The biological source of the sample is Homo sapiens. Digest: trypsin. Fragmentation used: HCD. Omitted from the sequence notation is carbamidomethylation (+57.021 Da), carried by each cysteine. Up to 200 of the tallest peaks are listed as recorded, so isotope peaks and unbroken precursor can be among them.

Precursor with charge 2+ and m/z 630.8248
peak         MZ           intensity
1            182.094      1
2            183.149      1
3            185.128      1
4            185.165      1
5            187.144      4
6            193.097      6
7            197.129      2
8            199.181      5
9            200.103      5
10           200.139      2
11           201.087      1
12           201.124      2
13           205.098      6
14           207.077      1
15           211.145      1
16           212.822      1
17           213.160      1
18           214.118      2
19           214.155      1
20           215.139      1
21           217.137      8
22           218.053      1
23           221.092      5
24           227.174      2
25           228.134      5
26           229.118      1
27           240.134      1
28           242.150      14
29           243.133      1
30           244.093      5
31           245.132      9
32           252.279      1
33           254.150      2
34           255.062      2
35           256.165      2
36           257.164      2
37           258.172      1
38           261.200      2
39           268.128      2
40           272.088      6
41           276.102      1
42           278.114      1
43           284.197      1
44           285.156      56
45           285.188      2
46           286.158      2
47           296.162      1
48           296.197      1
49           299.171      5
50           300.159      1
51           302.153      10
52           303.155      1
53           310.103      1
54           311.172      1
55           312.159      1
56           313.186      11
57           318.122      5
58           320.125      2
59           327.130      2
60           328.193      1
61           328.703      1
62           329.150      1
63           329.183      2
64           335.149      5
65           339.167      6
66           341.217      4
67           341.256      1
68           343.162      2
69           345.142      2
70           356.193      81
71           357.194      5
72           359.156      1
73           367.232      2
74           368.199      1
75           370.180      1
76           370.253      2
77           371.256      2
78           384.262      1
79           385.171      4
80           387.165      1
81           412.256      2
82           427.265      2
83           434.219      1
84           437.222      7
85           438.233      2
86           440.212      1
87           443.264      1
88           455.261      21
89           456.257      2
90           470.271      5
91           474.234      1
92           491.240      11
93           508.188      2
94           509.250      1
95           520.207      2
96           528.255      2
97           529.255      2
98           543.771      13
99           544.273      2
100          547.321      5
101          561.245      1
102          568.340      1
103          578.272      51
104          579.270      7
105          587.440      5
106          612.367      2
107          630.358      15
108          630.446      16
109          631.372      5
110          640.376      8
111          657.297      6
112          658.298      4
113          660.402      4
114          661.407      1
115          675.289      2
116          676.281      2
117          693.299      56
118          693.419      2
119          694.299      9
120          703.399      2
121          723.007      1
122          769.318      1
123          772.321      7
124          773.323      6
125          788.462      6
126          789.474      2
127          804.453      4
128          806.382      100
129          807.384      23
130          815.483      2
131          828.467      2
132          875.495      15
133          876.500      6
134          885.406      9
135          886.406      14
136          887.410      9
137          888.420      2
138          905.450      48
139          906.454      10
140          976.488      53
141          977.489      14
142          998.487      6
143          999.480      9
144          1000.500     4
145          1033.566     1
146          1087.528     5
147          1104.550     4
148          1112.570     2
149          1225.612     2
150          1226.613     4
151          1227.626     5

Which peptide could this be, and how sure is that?
#1 [Carbamyl]-IQAVIDSGVCR (99%)

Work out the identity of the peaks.
y2 335.149, y3 434.219, y4 491.240, y5 578.272, y6 693.299, y7 806.382, y8 905.450, y9 976.488, y10 1104.550, b2 285.156, b3 356.193, b4 455.261, b5 568.340, y2-17 318.122, y5-17 561.245, y6-18 675.289, y10-17 1087.528, y10-18^2+ 543.771, b2-17 268.128, b3-17 339.167, b4-17 438.233, a2 257.164, a4 427.265, internal VI-28 185.165, internal QA 200.103, internal ID-28 201.124, internal VI 213.160, internal ID 229.118, internal AVI 284.197, internal QAV 299.171, internal DSGV 359.156, internal QAVI 412.256, b2 M+1 286.158, b3 M+1 357.194, y10-18^2+ M+1 544.273, y5 M+1 579.270, y6 M+1 694.299, y7 M+1 807.384, y8 M+1 906.454, y9 M+1 977.489

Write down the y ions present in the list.
y2, y3, y4, y5, y6, y7, y8, y9 and y10.

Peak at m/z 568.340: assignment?
Assignment for m/z 568.340: b5, i.e. the first 5 residues (IQAVI), charge 1+.

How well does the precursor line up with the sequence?
Since the calculated m/z is 630.8219, the error works out to +4.6 ppm.